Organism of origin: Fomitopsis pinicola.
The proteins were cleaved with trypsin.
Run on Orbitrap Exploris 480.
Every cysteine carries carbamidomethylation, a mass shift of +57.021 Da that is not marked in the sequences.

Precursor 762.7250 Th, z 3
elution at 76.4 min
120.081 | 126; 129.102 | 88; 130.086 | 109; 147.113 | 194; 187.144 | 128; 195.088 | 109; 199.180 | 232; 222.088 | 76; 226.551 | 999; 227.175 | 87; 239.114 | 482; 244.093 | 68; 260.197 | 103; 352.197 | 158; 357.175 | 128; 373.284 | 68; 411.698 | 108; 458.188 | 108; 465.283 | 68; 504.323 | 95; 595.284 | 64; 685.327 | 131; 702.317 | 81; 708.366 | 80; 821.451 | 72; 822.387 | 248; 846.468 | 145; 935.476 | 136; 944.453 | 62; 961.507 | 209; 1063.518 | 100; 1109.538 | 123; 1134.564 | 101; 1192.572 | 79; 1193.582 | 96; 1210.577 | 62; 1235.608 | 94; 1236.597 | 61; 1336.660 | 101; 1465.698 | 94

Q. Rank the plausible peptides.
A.
1) THLQDLIETTAQIHYEAFR - confident

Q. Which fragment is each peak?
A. y5 685.327, y6 822.387, y6²⁺ 411.698, y7 935.476, y8 1063.518, y9 1134.564, y10 1235.608, y11 1336.660, y12 1465.698, b2 239.114, b3 352.197, b5 595.284, b6 708.366, b7 821.451, int. LQD 357.175, immonium F 120.081

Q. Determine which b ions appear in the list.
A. b2, b3, b5, b6 and b7.

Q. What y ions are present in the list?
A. y5, y6, y7, y8, y9, y10, y11 and y12.

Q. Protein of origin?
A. Cell division/GTP binding protein (DAEQUDRAFT_745065, A0A165QRJ4, Daedalea quercina), residues 279 to 297; it is shared, with other genes numbering 1.

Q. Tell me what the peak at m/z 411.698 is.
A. m/z 411.698 is assigned as y6²⁺, that is, the last 6 residues (HYEAFR), charge 2+.